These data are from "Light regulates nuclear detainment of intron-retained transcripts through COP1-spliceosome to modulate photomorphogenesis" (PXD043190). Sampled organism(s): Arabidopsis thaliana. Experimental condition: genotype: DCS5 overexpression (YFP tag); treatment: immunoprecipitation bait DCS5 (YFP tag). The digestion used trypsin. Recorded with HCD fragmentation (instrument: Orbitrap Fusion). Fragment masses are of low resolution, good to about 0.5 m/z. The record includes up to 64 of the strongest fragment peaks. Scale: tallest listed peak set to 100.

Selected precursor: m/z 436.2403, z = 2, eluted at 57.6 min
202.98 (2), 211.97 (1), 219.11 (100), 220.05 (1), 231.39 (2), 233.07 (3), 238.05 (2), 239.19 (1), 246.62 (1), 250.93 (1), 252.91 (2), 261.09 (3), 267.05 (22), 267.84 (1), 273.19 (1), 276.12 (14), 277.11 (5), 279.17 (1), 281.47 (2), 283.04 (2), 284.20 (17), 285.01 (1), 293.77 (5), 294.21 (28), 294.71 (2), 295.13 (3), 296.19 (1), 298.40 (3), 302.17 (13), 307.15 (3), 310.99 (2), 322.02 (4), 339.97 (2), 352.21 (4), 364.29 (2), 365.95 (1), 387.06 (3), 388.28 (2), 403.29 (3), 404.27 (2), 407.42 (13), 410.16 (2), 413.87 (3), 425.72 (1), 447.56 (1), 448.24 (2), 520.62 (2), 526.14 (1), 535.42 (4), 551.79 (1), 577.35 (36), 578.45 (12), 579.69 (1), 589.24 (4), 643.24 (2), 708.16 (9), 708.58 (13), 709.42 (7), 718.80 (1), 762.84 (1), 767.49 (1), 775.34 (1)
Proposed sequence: YMGIIFK
Confidence: 0.98
PTMs: none
Molecular formula: C43H66N8O9S
Calculated monoisotopic mass: 870.4673 Da
Precursor mass error: -1.5 ppm
Protein's organism: Arabidopsis thaliana
Neutral mass: 870.466 Da
Peak assignments: 267.05 a2, 276.12 y2-18, 294.21 y2, 352.21 b3, 407.42 y3, 577.35 y5, 708.58 y6, 709.42 y6 isotope